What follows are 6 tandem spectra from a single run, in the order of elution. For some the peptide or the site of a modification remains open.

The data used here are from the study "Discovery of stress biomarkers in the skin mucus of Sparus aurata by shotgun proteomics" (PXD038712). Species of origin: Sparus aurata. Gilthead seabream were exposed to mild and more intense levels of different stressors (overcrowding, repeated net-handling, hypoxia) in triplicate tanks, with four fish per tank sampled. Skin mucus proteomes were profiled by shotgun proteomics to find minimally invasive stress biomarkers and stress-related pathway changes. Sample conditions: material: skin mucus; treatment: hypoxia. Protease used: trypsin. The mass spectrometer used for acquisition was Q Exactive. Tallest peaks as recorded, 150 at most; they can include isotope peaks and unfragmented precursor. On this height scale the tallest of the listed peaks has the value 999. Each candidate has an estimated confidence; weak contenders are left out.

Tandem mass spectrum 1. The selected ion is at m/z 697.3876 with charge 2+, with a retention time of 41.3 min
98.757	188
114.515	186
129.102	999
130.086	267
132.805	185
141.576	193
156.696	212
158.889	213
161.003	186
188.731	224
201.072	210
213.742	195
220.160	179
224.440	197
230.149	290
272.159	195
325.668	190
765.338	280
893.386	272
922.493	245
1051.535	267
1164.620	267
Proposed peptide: TKIEAFQTQISK (confidence 90%)
Chemical formula: C62H104N16O20 | Bonds covered: 3 of 11
Annotated peaks:
129.102: y1-H2O
130.086: y1-NH3
230.149: b2
922.493: y8
1051.535: y9
1164.620: y10

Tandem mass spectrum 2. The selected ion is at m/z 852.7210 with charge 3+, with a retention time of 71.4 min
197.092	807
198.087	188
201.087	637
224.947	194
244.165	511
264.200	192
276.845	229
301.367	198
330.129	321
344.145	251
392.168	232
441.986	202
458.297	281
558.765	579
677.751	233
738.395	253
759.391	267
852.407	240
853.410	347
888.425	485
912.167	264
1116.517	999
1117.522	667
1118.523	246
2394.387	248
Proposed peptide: [Acetyl]-TAEEQTSEGQHSIPMEGEDITPK (confidence 90%)
Chemical formula: C105H166N28O44S | Bonds covered: 6 of 22 | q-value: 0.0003 | Protein: peptidylprolyl isomerase (FKBP4, A0A671VNT5)
Annotated peaks:
197.092: b2-H2O
201.087: int AE
244.165: y2
330.129: int AEE
344.145: b3
458.297: y4
558.765: y10++
759.391: y7
888.425: y8
1116.517: y10
1117.522: y10 M+1
1118.523: y10 M+2

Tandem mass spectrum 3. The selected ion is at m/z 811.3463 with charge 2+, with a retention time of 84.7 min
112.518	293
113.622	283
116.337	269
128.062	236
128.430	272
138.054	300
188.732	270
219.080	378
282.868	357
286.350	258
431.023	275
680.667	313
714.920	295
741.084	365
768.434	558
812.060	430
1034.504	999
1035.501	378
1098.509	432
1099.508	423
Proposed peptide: MSM[Oxidation]ASPSVGSMFM[Oxidation]AR (confidence 30%); else MSM[Oxidation]ASPSVGSM[Oxidation]FMAR (confidence 25%); else other (confidence 45%)
The site of the modification is ambiguous.
Annotated peaks under the best match:
219.080: b2
1034.504: y10-CH4SO
1035.501: y10-CH4SO M+1
1098.509: y10
1099.508: y10 M+1

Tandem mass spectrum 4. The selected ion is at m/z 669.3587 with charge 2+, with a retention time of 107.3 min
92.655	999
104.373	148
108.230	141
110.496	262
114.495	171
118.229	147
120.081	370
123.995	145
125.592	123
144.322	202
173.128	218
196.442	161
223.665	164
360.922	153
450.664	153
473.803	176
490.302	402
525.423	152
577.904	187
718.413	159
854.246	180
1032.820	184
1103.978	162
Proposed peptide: SLFGNTEVPVFK (confidence 60%); else other (confidence 40%)
Annotated peaks:
120.081: imm F
173.128: a2
490.302: y4
718.413: y6

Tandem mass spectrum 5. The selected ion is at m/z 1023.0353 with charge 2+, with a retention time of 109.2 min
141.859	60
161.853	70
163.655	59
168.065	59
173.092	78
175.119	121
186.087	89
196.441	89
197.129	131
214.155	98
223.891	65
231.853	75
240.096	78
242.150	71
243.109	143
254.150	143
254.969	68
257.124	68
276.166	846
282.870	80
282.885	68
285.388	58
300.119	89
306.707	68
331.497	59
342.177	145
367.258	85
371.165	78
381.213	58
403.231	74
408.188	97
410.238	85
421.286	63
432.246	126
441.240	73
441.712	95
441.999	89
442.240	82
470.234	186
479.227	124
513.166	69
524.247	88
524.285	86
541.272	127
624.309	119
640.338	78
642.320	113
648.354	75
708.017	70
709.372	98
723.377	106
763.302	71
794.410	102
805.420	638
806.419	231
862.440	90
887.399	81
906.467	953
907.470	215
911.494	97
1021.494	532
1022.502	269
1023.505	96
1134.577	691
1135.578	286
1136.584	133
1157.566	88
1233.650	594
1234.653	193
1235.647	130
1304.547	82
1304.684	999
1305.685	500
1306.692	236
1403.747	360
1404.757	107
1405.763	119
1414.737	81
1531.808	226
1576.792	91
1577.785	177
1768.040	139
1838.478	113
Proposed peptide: ATVGGQQVAVIDTPGLFDTR (confidence 99%)
Chemical formula: C89H145N25O30 | Bonds covered: 10 of 19 | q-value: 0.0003
Annotated peaks:
173.092: b2
175.119: y1
186.087: int GQ
243.109: int GGQ
254.150: b3-H2O
257.124: int QQ
276.166: y2
342.177: int VGGQ
371.165: int GGQQ
624.309: b7-H2O
642.320: b7
723.377: b8-H2O
794.410: b9-H2O
805.420: y7
806.419: y7 M+1
906.467: y8
907.470: y8 M+1
911.494: b10
1134.577: y10
1135.578: y10 M+1
1136.584: y10 M+2
1233.650: y11
1234.653: y11 M+1
1235.647: y11 M+2
1304.684: y12
1305.685: y12 M+1
1306.692: y12 M+2
1403.747: y13
1404.757: y13 M+1
1405.763: y13 M+2
1531.808: y14

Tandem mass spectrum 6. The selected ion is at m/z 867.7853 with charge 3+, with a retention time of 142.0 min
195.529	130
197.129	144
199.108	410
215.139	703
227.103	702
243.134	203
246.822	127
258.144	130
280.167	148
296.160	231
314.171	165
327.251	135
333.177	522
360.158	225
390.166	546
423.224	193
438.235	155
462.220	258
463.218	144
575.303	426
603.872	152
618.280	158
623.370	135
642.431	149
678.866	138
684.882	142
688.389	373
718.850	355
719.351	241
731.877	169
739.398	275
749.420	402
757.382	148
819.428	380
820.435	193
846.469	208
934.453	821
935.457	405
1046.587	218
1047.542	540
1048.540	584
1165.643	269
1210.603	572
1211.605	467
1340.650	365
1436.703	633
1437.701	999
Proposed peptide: EIALKPDPLSTPEYIDMLIEGEK (confidence 99%)
Chemical formula: C117H189N25O39S | Bonds covered: 11 of 22 | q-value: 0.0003
Annotated peaks:
199.108: int TP
215.139: a2
227.103: int PE
243.134: b2
258.144: y2-H2O
296.160: b3-H2O
314.171: b3
333.177: y3
360.158: int IDM
390.166: int PEY
423.224: int PDPL
438.235: int KPDP
462.220: y4
575.303: y5
618.280: int PEYID
688.389: y6
718.850: y12++
719.351: y12++ M+1
749.420: b7-H2O
819.428: y7
820.435: y7 M+1
846.469: b8-H2O
934.453: y8
935.457: y8 M+1
1046.587: b10-H2O
1047.542: y9
1048.540: y9 M+1
1165.643: b11
1210.603: y10
1211.605: y10 M+1
1436.703: y12
1437.701: y12 M+1